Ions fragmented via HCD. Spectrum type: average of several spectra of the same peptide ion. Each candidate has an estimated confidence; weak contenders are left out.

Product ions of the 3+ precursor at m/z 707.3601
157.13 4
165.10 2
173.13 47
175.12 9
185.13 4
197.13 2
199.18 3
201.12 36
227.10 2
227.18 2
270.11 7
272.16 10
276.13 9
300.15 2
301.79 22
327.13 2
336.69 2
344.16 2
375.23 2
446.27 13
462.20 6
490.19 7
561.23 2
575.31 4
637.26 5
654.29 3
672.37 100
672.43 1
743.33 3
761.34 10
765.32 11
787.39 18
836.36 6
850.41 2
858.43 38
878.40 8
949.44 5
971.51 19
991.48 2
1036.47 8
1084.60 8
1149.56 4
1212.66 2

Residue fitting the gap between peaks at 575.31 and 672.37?
The peaks are 97.06 apart, matching proline (P) with residue mass 97.05.

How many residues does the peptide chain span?
20 amino acid residues.

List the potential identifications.
TVAPGDGYFQLIADPEATVR (confident)

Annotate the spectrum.
175.12: y1; 375.23: y3; 446.27: y4; 575.31: y5; 672.37: y6; 336.69: y6++; 787.39: y7; 858.43: y8; 971.51: y9; 1084.60: y10; 1212.66: y11; 201.12: b2; 272.16: b3; 761.34: b8; 1036.47: b10; 1149.56: b11; 743.33: b8-H2O; 173.13: a2; 157.13: IA-CO internal; 185.13: IA internal; 199.18: LI-CO internal; 227.10: PE internal; 227.18: LI internal; 270.11: PGD internal; 276.13: FQ internal; 300.15: IAD internal; 327.13: PGDG internal; 490.19: PGDGY internal; 637.26: PGDGYF internal